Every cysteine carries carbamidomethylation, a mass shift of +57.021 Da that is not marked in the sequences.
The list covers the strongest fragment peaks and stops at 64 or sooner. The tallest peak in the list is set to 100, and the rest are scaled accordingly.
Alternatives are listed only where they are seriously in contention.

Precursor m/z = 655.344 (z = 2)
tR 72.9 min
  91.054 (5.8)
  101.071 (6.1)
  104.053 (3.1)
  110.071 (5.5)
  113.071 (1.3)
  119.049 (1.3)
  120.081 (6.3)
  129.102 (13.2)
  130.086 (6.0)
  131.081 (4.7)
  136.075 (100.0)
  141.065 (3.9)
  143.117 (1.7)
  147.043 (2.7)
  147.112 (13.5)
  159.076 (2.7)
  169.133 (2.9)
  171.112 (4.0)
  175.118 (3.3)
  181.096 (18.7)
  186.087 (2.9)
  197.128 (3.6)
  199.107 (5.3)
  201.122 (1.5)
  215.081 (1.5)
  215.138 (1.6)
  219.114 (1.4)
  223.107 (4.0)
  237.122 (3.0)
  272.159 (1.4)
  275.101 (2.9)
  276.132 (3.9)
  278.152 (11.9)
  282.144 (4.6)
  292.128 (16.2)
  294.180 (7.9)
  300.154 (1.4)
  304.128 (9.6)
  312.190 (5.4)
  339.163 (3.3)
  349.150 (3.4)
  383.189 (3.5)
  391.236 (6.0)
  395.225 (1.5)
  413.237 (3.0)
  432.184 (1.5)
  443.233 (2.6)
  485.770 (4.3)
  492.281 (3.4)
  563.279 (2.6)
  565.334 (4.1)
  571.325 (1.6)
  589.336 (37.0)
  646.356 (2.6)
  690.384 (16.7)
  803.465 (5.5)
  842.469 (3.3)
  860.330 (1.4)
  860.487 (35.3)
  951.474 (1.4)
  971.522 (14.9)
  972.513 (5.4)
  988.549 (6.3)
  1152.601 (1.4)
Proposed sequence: GTYQGLTPTIMK
Conf.: high
PTMs: none | Theoretical neutral mass: 1308.6748 Da | Matched intensity: 84% | Bond coverage: 10 of 11 | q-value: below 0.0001 | From protein: Citrate transport protein (MEDL_48288, A0A8S3TWG4) | Location: 153-164 | Species: Mytilus edulis | Stretches of unproven order: G1-T2
Peaks accounted for:
  91.054 (5.8) unassigned
  101.071 (6.1) immonium Q
  104.053 (3.1) immonium M
  110.071 (5.5) unassigned
  113.071 (1.3) unassigned
  119.049 (1.3) unassigned
  120.081 (6.3) unassigned
  129.102 (13.2) y1-H2O
  130.086 (6.0) y1-NH3
  131.081 (4.7) a2
  136.075 (100.0) immonium Y
  141.065 (3.9) b2-H2O
  143.117 (1.7) internal GL-CO
  147.043 (2.7) unassigned
  147.112 (13.5) y1
  159.076 (2.7) b2
  169.133 (2.9) unassigned
  171.112 (4.0) internal GL
  175.118 (3.3) unassigned
  181.096 (18.7) internal TP-H2O
  186.087 (2.9) internal QG
  197.128 (3.6) internal LT-H2O
  199.107 (5.3) internal TP
  201.122 (1.5) unassigned
  215.081 (1.5) unassigned
  215.138 (1.6) internal LT
  219.114 (1.4) unassigned
  223.107 (4.0) unassigned
  237.122 (3.0) unassigned
  272.159 (1.4) internal GLT
  275.101 (2.9) unassigned
  276.132 (3.9) unassigned
  278.152 (11.9) y2
  282.144 (4.6) internal TPT-H2O
  292.128 (16.2) internal YQ
  294.180 (7.9) internal LTP-H2O
  300.154 (1.4) internal TPT
  304.128 (9.6) b3-H2O
  312.190 (5.4) internal LTP
  339.163 (3.3) unassigned
  349.150 (3.4) internal YQG
  383.189 (3.5) unassigned
  391.236 (6.0) y3
  395.225 (1.5) unassigned
  413.237 (3.0) internal LTPT
  432.184 (1.5) b4-H2O
  443.233 (2.6) internal PTIM
  485.770 (4.3) y9-H2O(2+)
  492.281 (3.4) y4
  563.279 (2.6) unassigned
  565.334 (4.1) unassigned
  571.325 (1.6) y5-H2O
  589.336 (37.0) y5
  646.356 (2.6) unassigned
  690.384 (16.7) y6
  803.465 (5.5) y7
  842.469 (3.3) y8-H2O
  860.330 (1.4) unassigned
  860.487 (35.3) y8
  951.474 (1.4) unassigned
  971.522 (14.9) y9-NH3
  972.513 (5.4) unassigned
  988.549 (6.3) y9
  1152.601 (1.4) unassigned

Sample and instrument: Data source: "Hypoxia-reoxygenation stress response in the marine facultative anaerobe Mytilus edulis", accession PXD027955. Derived from Mytilus edulis. The study tests how isolated mitochondria of the blue mussel respond to acute hypoxia-reoxygenation stress (10 min anoxia then 15 min reoxygenation) compared with normoxic controls. Enriched mitochondrial phosphoproteins were analysed by label-free LC-MS/MS in five biological replicates per condition. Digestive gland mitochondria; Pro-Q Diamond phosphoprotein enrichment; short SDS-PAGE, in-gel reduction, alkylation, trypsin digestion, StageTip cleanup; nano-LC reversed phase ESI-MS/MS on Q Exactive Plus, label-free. Protein digestion was performed with trypsin.